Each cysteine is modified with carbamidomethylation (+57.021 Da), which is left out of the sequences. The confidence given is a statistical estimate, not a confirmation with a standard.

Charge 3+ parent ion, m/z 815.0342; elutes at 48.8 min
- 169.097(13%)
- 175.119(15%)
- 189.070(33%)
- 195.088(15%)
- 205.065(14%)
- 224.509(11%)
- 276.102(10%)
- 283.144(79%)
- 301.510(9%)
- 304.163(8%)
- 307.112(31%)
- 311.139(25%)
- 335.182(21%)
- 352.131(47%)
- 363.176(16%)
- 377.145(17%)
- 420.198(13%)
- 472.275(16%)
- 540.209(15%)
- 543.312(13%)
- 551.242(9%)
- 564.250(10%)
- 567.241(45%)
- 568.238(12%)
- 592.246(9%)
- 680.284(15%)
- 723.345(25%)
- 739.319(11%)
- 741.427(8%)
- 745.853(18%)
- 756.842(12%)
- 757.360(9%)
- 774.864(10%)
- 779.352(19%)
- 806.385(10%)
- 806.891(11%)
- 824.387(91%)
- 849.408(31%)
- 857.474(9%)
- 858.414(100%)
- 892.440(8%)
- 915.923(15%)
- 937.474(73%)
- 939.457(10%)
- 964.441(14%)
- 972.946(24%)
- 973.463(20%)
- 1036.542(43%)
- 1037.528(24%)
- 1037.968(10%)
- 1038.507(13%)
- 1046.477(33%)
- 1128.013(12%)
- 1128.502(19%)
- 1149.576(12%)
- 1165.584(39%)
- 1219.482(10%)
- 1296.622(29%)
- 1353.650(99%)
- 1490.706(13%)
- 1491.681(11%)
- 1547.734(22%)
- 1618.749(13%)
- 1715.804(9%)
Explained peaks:
| m/z | ion |
|---|---|
| 169.10 | internal-PA |
| 189.07 | b2 |
| 195.09 | internal-GH |
| 283.14 | internal-YF-CO |
| 311.14 | internal-YF |
| 352.13 | b3 |
| 363.18 | internal-PAGH |
| 377.15 | internal-FND |
| 420.20 | internal-PAGHG |
| 540.21 | internal-YFND |
| 551.24 | internal-PAGHGM |
| 567.24 | y6 |
| 723.35 | y7 |
| 745.85 | y14^2 |
| 806.39 | y8-H2O |
| 824.39 | y8 |
| 849.41 | y17-H2O^2 |
| 858.41 | y17^2 |
| 915.92 | y18^2 |
| 937.47 | y9 |
| 964.44 | y19-NH3^2 |
| 972.95 | y19^2 |
| 1036.54 | y10 |
| 1037.97 | y20-NH3^2 |
| 1046.48 | y20^2 |
| 1128.01 | y21^2 |
| 1165.58 | y11 |
| 1296.62 | y12 |
| 1353.65 | y13 |
| 1490.71 | y14 |
| 1547.73 | y15 |
| 1618.75 | y16 |
| 1715.80 | y17 |
Hits:
1) GMYFNDPAGHGMEVITRPYGSSG: 80%
2) GMYFNDPAGHGMEVITRPYGSGS: 10%
Another sequence also explains some of the peaks.
Neutral mass: 2442.081 Da

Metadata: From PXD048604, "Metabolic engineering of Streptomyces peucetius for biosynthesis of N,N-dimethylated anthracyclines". The biological material was derived from Streptomyces peucetius subsp. caesius. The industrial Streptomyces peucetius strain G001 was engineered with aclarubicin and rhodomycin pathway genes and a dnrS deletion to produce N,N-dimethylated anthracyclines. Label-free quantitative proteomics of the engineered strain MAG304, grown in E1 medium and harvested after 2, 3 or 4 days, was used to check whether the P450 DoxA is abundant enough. enzyme=trypsin. These are HCD spectra acquired on Q Exactive HF.